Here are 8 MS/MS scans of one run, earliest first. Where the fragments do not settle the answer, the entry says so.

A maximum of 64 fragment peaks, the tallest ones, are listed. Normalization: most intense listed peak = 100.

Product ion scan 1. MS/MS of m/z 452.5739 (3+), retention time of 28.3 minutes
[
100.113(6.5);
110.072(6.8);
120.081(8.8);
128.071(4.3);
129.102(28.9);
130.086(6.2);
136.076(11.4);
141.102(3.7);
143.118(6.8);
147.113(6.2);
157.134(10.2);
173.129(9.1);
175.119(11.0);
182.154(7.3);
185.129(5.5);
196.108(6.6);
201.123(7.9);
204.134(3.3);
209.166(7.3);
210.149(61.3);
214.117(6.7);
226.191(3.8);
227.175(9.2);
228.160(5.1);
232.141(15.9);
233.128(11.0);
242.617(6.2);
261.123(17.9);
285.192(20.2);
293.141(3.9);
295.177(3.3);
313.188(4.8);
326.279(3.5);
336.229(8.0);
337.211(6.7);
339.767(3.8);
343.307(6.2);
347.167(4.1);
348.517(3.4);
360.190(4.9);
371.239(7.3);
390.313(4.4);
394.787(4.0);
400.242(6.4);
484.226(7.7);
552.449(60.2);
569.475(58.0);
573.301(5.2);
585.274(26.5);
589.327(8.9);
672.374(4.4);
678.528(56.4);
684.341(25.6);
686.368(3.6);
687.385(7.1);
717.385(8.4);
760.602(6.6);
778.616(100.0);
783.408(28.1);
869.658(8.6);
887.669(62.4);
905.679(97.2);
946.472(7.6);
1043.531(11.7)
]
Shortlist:
  (+27.99)-KGVPYVVTHDGR: 20%
  K(+27.99)GVPYVVTHDGR: 15%
Labelled peaks (top candidate):
110.07 → immonium H
129.10 → a1
136.08 → immonium Y
175.12 → y1
196.11 → b2-H2O
214.12 → b2
232.14 → y2
242.62 → y4++
285.19 → a3
293.14 → y5++
295.18 → b3-H2O
313.19 → b3
347.17 → y3
360.19 → int(VPY)
484.23 → y4
573.30 → b5
585.27 → y5
672.37 → b6
684.34 → y6
783.41 → y7
946.47 → y8
1043.53 → y9

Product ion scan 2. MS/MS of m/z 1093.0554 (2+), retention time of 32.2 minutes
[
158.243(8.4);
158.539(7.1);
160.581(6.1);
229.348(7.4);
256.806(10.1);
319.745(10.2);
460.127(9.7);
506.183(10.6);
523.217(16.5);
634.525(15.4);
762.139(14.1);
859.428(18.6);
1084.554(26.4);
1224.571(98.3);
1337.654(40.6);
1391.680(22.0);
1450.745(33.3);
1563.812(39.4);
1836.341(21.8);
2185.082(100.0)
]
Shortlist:
  TSGNYVIIIGH(+57.02)NPDENKTR: 35%
Labelled peaks:
506.18 → b5-NH3
523.22 → b5
859.43 → y7
1084.55 → p-NH3++
1224.57 → y10
1337.65 → y11
1450.75 → y12
1563.81 → y13

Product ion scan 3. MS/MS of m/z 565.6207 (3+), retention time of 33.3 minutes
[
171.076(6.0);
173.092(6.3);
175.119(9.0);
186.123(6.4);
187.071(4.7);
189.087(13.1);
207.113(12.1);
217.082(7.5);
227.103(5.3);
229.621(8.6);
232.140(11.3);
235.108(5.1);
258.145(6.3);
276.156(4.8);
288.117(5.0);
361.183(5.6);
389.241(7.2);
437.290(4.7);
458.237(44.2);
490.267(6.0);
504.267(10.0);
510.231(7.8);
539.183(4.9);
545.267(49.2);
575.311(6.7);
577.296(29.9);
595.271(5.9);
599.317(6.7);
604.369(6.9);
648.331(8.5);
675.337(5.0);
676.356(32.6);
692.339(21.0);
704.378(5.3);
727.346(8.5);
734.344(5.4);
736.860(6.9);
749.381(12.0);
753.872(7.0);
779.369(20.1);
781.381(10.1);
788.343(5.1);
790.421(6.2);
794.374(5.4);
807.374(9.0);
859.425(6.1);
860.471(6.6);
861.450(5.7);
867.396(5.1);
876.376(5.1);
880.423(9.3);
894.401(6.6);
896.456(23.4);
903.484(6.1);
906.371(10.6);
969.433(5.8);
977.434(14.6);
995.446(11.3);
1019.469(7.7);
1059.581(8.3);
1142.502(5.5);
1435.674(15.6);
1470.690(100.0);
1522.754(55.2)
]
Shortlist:
  ATN(+0.98)GGPHGVINVSVSER: 90%
Calculated mass: 1693.8384 Da
Protein's organism: Candida albicans
Order not shown by the fragments: A1-T2, G4-H7, G8-V9, V14-E16
Labelled peaks:
173.09 → b2
175.12 → y1
288.12 → b3
490.27 → y4
577.30 → y5
676.36 → y6
704.38 → y14++
790.42 → y7
903.48 → y8
1059.58 → y10
1522.75 → y15

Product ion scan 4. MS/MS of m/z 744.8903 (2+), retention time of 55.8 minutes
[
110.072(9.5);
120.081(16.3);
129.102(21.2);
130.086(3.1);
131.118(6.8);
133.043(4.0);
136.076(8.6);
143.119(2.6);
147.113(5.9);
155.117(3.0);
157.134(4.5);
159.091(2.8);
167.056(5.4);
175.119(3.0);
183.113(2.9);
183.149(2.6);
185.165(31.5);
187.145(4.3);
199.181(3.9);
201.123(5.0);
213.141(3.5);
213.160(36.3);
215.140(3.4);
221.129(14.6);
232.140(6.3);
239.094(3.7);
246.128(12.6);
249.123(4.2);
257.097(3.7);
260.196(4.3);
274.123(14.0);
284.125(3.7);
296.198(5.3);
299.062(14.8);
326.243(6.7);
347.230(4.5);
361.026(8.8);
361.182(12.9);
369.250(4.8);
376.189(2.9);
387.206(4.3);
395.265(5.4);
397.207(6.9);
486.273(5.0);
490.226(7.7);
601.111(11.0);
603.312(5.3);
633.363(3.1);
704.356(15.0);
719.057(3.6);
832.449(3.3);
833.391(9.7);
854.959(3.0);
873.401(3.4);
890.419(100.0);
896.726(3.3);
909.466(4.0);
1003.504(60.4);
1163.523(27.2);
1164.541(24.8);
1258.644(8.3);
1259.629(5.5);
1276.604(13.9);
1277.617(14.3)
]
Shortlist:
  VILC(+57.02)IGETLEE(+57.02)R: 65%
Labelled peaks:
133.04 → immonium C(cam)
175.12 → y1
185.17 → a2
187.15 → int(TL-CO)
213.16 → b2
215.14 → int(TL)
246.13 → int(LC(+57.02)-CO)
274.12 → int(LC(+57.02))
326.24 → b3
361.18 → y2
387.21 → int(ILC(+57.02))
486.27 → b4
490.23 → y3
603.31 → y4
704.36 → y5
833.39 → y6
873.40 → y7-NH3
890.42 → y7
1003.50 → y8
1163.52 → y9
1276.60 → y10
1277.62 → y10 isotope

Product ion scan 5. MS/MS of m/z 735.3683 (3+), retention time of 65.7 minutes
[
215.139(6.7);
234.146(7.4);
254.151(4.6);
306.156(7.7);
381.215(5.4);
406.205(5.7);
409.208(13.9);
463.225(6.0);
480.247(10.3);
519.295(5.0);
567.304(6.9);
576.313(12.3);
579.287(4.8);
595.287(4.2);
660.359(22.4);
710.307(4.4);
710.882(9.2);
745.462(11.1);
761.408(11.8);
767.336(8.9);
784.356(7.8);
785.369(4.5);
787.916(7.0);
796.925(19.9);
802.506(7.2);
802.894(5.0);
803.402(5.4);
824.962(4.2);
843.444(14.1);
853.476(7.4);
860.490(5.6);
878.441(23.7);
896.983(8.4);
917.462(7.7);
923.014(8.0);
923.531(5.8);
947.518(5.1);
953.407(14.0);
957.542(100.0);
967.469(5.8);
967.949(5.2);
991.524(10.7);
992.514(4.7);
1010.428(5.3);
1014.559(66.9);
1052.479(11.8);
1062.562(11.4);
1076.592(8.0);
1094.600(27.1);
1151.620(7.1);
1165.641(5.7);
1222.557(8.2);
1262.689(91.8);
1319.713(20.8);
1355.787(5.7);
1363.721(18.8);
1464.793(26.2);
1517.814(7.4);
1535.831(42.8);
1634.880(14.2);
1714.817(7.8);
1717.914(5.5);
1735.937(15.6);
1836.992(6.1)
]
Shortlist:
  GVITTQAENM(+15.99)WIHMDIISK with an M+1 precursor: 50%
Labelled peaks:
234.15 → y2
843.44 → y7
967.47 → y16++
1714.82 → y14-NH3

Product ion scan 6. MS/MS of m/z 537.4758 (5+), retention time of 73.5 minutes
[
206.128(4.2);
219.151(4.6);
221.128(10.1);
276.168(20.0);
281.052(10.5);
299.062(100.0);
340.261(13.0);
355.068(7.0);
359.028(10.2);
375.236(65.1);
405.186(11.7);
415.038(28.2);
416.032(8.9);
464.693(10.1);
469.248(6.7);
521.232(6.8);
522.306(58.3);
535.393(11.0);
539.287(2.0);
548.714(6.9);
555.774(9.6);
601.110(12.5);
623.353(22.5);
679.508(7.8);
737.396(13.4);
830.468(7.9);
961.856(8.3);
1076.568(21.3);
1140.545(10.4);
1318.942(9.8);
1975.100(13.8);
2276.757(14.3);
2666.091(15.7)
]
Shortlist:
  (+27.99)-EKHEGGFDLVHIKDALENTFVTR: 35%
Labelled peaks:
276.17 → y2
375.24 → y3
405.19 → b3-H2O
464.69 → b8++
521.23 → b9++
522.31 → y4
623.35 → y5
737.40 → y6
1140.55 → b10

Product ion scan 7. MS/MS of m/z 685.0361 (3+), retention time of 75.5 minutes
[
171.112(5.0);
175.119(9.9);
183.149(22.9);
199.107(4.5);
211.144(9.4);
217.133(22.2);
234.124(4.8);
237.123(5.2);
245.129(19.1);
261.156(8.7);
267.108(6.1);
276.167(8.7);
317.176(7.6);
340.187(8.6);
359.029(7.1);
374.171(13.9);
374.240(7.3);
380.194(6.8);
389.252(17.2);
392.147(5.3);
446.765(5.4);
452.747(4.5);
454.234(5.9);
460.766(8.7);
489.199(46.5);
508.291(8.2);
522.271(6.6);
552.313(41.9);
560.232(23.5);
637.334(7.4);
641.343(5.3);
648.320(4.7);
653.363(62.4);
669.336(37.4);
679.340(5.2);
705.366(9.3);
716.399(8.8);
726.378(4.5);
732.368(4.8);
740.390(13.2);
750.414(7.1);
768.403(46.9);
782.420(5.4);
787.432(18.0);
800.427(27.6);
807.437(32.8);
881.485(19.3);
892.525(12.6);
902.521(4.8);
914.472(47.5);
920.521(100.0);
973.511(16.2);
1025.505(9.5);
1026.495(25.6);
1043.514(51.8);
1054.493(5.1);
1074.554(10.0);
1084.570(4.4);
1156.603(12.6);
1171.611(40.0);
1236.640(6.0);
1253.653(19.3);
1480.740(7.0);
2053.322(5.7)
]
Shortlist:
  IHEAAFVLPTWADQVLNK with an M+1 precursor: 99%
Calculated mass: 2051.0840 Da
Protein's organism: Candida albicans
Order not shown by the fragments: I1-E3, D13-V15, N17-K18
Labelled peaks:
261.16 → y2
374.24 → y3
380.19 → b3
522.27 → b5
641.34 → a6
669.34 → b6
716.40 → y6
768.40 → b7
787.43 → y7
881.49 → b8
973.51 → y8
1074.55 → y9
1171.61 → y10

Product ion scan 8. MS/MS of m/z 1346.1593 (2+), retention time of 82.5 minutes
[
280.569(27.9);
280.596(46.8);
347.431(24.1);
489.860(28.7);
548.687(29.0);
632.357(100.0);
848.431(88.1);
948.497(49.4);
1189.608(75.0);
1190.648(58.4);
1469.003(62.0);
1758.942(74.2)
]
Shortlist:
  IENQQGVNNFDEILEVTDGVMVAR with an M+1 precursor: 60%
Labelled peaks:
632.36 → y6
848.43 → y8
1189.61 → y11

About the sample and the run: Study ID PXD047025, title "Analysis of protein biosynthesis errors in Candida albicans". Sample from Candida albicans. The study develops mass spectrometry and bioinformatics pipelines to detect low-level amino acid misincorporation across the Candida albicans proteome. It compares a wild-type strain with an engineered strain that misincorporates leucine at high levels at CUG codons. Each lysate was split into 8 gel fractions, and the fractions were reinjected using exclusion lists. Glass-bead lysis, then 12% SDS-PAGE with 8 gel fractions per lane and in-gel tryptic digestion. C18 nanoLC with a 92 min gradient on a Q Exactive, DDA top-10 HCD. Reinjections used exclusion lists of the most abundant peptides. The proteins had been digested by trypsin. Instrument = Q Exactive.